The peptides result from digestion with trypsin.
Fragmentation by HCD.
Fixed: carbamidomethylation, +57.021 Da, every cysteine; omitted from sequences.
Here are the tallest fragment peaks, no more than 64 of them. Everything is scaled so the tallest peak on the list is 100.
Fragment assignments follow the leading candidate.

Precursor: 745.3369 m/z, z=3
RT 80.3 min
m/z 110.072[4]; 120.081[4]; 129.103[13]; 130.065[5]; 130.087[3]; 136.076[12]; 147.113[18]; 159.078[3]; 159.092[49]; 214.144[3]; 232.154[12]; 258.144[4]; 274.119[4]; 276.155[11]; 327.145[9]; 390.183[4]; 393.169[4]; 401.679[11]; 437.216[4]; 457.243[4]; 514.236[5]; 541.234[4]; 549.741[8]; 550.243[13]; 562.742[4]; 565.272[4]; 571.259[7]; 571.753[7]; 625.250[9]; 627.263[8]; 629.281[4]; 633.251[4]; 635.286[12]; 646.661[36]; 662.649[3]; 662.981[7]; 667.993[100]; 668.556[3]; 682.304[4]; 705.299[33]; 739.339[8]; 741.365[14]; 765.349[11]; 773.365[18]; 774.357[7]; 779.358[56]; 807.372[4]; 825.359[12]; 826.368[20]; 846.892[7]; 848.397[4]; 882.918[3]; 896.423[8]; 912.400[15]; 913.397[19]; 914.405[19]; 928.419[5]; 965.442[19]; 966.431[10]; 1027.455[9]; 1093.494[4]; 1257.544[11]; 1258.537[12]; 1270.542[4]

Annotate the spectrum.
mz,ion
147.113,y1 +K
276.155,y2 +E
682.304,y5 +NYE
779.358,y6 +P
390.183,y6 2+
965.442,y7 +W
1093.494,y8 +Q
765.349,y12 2+
705.299,b6
401.679,b7 2+ +P
1027.455,b9 +PQ
514.236,b9 2+
571.259,b10 2+ +N
635.286,b11 2+ +Q
129.103,y1-H2O
130.087,y1-NH3
258.144,y2-H2O
393.169,b7-NH3 2+
562.742,b10-NH3 2+
825.359,b14-NH3 2+
739.339,parent-H2O 3+
437.216,int. PPQN
565.272,int. PPQNQ
633.251,int. PNYEE
136.076,imm(Y)
159.092,imm(W)

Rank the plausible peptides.
SQDRM(+15.99)APPQNQWPNYEEK
Assignment confidence: almost certain, 99%
Also possible: none